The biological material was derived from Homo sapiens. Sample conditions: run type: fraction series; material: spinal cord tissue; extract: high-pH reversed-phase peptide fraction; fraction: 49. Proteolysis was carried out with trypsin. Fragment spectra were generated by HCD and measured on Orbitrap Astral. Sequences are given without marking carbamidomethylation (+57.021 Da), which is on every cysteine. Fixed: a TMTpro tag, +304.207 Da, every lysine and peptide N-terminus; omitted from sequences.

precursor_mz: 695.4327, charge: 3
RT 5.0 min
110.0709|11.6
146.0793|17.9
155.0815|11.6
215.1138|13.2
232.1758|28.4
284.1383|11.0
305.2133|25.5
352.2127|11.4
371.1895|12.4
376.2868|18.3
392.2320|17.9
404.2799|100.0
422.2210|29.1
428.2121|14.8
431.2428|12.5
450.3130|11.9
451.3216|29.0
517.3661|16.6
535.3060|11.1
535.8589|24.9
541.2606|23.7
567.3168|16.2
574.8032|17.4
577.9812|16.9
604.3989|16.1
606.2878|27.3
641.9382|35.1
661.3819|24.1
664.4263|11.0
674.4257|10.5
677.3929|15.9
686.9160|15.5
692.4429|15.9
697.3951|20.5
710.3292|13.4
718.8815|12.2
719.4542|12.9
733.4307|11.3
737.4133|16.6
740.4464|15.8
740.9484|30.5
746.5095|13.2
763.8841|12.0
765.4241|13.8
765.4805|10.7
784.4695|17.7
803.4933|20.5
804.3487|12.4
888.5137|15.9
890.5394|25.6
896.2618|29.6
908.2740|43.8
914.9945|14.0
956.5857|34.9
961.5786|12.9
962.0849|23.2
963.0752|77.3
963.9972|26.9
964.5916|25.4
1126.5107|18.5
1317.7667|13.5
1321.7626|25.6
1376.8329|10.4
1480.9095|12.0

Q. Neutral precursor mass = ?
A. 2083.276 Da, calculated as (m/z − 1.00728) × 3.

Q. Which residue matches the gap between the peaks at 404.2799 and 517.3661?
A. The distance between the peaks is 113.0862, which fits the residue mass of leucine or isoleucine (L/I), 113.0841.

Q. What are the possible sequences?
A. {"VLSPADKTNVK": "99%"}

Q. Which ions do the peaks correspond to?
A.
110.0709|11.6 [?]
146.0793|17.9 [?]
155.0815|11.6 [?]
215.1138|13.2 [?]
232.1758|28.4 [?]
284.1383|11.0 [?]
305.2133|25.5 [intact tag]
352.2127|11.4 [?]
371.1895|12.4 [?]
376.2868|18.3 [a1]
392.2320|17.9 [?]
404.2799|100.0 [b1]
422.2210|29.1 [?]
428.2121|14.8 [?]
431.2428|12.5 [?]
450.3130|11.9 [?]
451.3216|29.0 [y1]
517.3661|16.6 [b2]
535.3060|11.1 [?]
535.8589|24.9 [?]
541.2606|23.7 [?]
567.3168|16.2 [?]
574.8032|17.4 [?]
577.9812|16.9 [?]
604.3989|16.1 [b3]
606.2878|27.3 [?]
641.9382|35.1 [?]
661.3819|24.1 [?]
664.4263|11.0 [y3]
674.4257|10.5 [?]
677.3929|15.9 [?]
686.9160|15.5 [?]
692.4429|15.9 [?]
697.3951|20.5 [?]
710.3292|13.4 [?]
718.8815|12.2 [?]
719.4542|12.9 [?]
733.4307|11.3 [?]
737.4133|16.6 [?]
740.4464|15.8 [?]
740.9484|30.5 [y8(2+)]
746.5095|13.2 [?]
763.8841|12.0 [?]
765.4241|13.8 [?]
765.4805|10.7 [y4]
784.4695|17.7 [y9(2+)]
803.4933|20.5 [?]
804.3487|12.4 [?]
888.5137|15.9 [?]
890.5394|25.6 [?]
896.2618|29.6 [?]
908.2740|43.8 [?]
914.9945|14.0 [?]
956.5857|34.9 [?]
961.5786|12.9 [?]
962.0849|23.2 [?]
963.0752|77.3 [?]
963.9972|26.9 [?]
964.5916|25.4 [?]
1126.5107|18.5 [?]
1317.7667|13.5 [?]
1321.7626|25.6 [?]
1376.8329|10.4 [?]
1480.9095|12.0 [y8]

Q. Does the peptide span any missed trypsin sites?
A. Cleavage did not occur after K7; the total is 1.

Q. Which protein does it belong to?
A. Hemoglobin subunit alpha (HBA1, P69905), residues 2 to 12.